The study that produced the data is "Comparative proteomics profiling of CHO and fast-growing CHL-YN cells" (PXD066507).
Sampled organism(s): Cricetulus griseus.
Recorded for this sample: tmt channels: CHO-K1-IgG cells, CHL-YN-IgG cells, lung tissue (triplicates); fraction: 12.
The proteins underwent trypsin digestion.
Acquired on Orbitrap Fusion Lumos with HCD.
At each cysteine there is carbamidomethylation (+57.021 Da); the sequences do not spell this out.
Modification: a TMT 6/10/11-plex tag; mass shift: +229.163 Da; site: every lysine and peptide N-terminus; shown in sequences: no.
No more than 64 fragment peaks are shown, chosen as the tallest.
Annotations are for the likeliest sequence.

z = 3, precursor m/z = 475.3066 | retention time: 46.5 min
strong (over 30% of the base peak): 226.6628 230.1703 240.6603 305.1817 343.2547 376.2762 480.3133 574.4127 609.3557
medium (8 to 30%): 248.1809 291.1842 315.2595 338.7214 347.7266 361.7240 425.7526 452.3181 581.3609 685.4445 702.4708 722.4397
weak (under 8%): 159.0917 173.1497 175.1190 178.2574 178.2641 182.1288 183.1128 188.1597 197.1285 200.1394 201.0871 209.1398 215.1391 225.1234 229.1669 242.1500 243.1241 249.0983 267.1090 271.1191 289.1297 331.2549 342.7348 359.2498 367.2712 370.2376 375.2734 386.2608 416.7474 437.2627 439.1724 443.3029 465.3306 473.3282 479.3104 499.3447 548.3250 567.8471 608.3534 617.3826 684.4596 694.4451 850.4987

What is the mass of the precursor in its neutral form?
The calculation (m/z − 1.00728) × 3 returns 1422.898 Da.

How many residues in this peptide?
8 residues long.

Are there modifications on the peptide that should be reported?
No reportable modification.

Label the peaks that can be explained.
230.1703	intact tag
240.6603	b2²⁺
242.1500	int IQ
249.0983	int HE-H2O
267.1090	int HE
305.1817	b3²⁺
315.2595	a1
343.2547	b1
359.2498	y1-NH3
361.7240	b4²⁺
376.2762	y1
416.7474	b5-H2O²⁺
425.7526	b5²⁺
452.3181	a2
480.3133	b2
574.4127	y3
581.3609	a3
609.3557	b3
684.4596	y4-H2O
685.4445	y4-NH3
694.4451	a4
702.4708	y4
722.4397	b4
850.4987	b5

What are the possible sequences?
IHEIQVVK
Confidence: very high

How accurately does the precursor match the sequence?
We calculate m/z 475.3061, so the error is +1.1 ppm.

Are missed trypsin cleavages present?
No, none.

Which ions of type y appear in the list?
y1, y3 and y4.